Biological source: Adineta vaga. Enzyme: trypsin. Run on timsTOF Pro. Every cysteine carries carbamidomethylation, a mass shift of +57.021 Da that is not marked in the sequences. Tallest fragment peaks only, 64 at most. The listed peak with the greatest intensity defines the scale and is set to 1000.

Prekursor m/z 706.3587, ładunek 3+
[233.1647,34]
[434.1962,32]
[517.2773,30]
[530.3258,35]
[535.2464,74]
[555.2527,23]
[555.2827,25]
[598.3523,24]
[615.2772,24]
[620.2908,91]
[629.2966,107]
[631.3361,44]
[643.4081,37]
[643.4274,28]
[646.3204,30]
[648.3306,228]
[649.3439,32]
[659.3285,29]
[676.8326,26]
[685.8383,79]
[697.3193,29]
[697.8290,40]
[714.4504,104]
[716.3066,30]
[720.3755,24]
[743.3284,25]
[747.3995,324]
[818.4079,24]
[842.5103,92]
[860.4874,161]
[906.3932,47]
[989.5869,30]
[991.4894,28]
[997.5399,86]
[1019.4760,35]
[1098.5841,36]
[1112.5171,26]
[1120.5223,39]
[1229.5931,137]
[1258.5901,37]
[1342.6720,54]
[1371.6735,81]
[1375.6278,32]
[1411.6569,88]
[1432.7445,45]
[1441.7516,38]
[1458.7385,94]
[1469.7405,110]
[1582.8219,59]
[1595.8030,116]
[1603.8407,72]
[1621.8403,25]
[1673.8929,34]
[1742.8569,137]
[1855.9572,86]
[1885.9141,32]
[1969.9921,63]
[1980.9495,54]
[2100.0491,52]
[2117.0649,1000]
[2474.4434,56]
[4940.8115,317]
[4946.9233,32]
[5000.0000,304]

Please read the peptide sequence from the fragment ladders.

From precursor m/z 706.3587 and charge 3+, the neutral mass comes to 2116.054 Da.

We read the y series from the C-terminus, starting from water plus a proton (19.018):
y? 434.1962: +415.1784 = residues left unassigned
y? 535.2464: +101.0502 = T
y? 648.3306: +113.0842 = L/I
y? 747.3995: +99.0689 = V
y? 860.4874: +113.0879 = L/I
y? 997.5399: +137.0525 = H
y? 1098.5841: +101.0442 = T
y? 1458.7385: +360.1544 = residues left unassigned
y? 1595.8030: +137.0645 = H
y? 1742.8569: +147.0539 = F
y? 1855.9572: +113.1003 = L/I
y? 1969.9921: +114.0349 = N
Gap between the last y ion and the whole peptide (MH+): 147.07 = F

The b-ion series, read from the N-terminus, with a start of 1.007 (one proton):
b? 659.3285: +658.3212 = residues left unassigned
b? 906.3932: +247.0647 = possibly C(+57.02) + S
b? 1019.4760: +113.0828 = L/I
b? 1120.5223: +101.0463 = T
b? 1469.7405: +349.2182 = residues left unassigned
b? 1582.8219: +113.0814 = L/I
b? 1885.9141: +303.0922 = residues left unassigned
From the last b ion up to MH+ less water: 213.14 = possibly G + R

b 1885.9141 plus y 434.1962 differs from the neutral mass plus two protons by 202.04 = possibly D + S

Reading, N- to C-terminus: FNLFH<247.0647>LTHLVLT<202.04><213.14> (unresolved stretches are given as masses). Mass does not tell L from I, so L stands for either.

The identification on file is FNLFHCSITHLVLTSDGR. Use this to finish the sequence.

- C[Carbamidomethyl]S: calculated 247.063, observed 247.0647
- SD: calculated 202.059, observed 202.04
- GR: calculated 213.123, observed 213.14
Peptide mass: 2116.052 Da (calculated).

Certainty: near certain
Labelled peaks:
| m/z | ion |
|---|---|
| 434.20 | y4 |
| 535.25 | y5 |
| 648.33 | y6 |
| 747.40 | y7 |
| 860.49 | y8 |
| 997.54 | y9 |
| 1098.58 | y10 |
| 1458.74 | y13 |
| 1595.80 | y14 |
| 1742.86 | y15 |
| 1855.96 | y16 |
| 1969.99 | y17 |
| 659.33 | b5 |
| 906.39 | b7 |
| 1019.48 | b8 |
| 1120.52 | b9 |
| 629.30 | b10^2 |
| 685.84 | b11^2 |
| 1469.74 | b12 |
| 1582.82 | b13 |
| 1885.91 | b16 |
| 620.29 | b10-H2O^2 |
| 676.83 | b11-H2O^2 |
| 631.34 | a5 |
| 2117.06 | parent |